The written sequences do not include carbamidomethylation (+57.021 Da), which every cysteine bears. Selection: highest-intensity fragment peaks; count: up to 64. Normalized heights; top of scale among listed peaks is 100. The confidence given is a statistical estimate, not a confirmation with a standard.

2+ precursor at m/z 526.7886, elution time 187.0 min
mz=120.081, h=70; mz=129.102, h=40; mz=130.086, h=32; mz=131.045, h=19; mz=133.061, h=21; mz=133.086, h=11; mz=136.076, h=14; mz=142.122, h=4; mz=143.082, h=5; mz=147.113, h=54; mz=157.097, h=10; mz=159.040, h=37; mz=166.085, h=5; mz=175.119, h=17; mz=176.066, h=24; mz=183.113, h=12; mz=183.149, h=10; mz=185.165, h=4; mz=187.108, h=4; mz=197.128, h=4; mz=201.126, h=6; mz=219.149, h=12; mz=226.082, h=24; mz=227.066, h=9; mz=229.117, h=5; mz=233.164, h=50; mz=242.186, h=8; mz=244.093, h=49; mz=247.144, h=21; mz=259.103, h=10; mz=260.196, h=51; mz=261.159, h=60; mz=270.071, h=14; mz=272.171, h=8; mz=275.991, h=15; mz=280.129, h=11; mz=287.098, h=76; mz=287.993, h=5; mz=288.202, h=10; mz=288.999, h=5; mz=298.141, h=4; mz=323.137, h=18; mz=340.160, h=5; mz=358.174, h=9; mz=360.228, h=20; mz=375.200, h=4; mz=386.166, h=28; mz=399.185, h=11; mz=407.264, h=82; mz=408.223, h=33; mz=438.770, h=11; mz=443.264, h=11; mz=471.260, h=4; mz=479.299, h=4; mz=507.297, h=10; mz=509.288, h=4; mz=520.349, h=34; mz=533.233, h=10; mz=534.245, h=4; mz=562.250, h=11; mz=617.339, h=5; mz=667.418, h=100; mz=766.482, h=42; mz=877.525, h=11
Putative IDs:
- (carb)-DQVFIFLK 0.99
Theoretical neutral mass: 1051.5702 Da | Mass error: -7.2 ppm | Explained intensity: 69% | Bonds covered: 7 of 7 | Protein match: General transcription factor 3C polypeptide 1 (GTF3C1, Q12789) | Protein's organism: Homo sapiens | Order taken from the database: none
Labelled peaks: 147.113 -> y1 | 260.196 -> y2 | 407.264 -> y3 | 520.349 -> y4 | 667.418 -> y5 | 766.482 -> y6 | 159.040 -> b1 | 287.098 -> b2 | 386.166 -> b3 | 533.233 -> b4 | 129.102 -> y1-H2O | 130.086 -> y1-NH3 | 242.186 -> y2-H2O | 877.525 -> y7-NH3 | 270.071 -> b2-NH3 | 131.045 -> a1 | 259.103 -> a2 | 358.174 -> a3 | 219.149 -> internal VF-CO | 233.164 -> internal FI-CO | 247.144 -> internal VF | 261.159 -> internal FI | 360.228 -> internal VFI | 375.200 -> internal QVF | 507.297 -> internal VFIF | 120.081 -> imm F

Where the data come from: This sample is of Homo sapiens origin. Proteins were subjected to digestion with trypsin. Fragmentation type: HCD.